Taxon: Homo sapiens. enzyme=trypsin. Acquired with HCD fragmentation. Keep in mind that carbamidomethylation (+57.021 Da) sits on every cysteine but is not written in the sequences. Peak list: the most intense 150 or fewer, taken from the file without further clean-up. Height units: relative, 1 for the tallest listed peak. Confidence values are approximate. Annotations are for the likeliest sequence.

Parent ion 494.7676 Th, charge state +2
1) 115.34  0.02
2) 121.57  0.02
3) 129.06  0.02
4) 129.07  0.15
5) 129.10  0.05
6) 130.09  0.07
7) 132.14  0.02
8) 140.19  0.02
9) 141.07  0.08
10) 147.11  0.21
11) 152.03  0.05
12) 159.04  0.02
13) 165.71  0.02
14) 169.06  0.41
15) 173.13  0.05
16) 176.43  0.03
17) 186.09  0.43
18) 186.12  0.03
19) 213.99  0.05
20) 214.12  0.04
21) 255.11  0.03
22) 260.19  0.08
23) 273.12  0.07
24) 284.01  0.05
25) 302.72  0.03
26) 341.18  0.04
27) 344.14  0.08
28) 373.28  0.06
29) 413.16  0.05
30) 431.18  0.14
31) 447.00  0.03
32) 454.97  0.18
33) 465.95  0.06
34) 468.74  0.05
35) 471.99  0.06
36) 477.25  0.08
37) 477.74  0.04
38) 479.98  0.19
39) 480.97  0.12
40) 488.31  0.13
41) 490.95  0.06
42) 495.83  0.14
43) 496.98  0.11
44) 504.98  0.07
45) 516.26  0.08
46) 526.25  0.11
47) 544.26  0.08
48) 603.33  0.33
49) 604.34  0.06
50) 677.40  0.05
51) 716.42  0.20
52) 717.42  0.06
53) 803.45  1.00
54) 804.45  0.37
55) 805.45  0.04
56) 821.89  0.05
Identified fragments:
* 147.11 = y1
* 260.19 = y2
* 373.28 = y3
* 488.31 = y4
* 603.33 = y5
* 716.42 = y6
* 803.45 = y7
* 186.09 = b2
* 273.12 = b3
* 129.10 = y1-H2O
* 130.09 = y1-NH3
* 169.06 = b2-NH3
* 255.11 = b3-H2O
* 344.14 = internal LDN(deam)
* 431.18 = internal SLDN(deam)
* 604.34 = y5 isotope
* 717.42 = y6 isotope
* 804.45 = y7 isotope
Assignment: GQSLDN(deam)LIK (99%)
PTMs: deamidation on N6 | Calculated monoisotopic mass: 987.5237 Da | Mass error: -3.1 ppm | Protein: Sciellin (SCEL, O95171) | Residues: 387-395 | Protein's organism: Homo sapiens | Residues whose order the peaks leave open: G1-Q2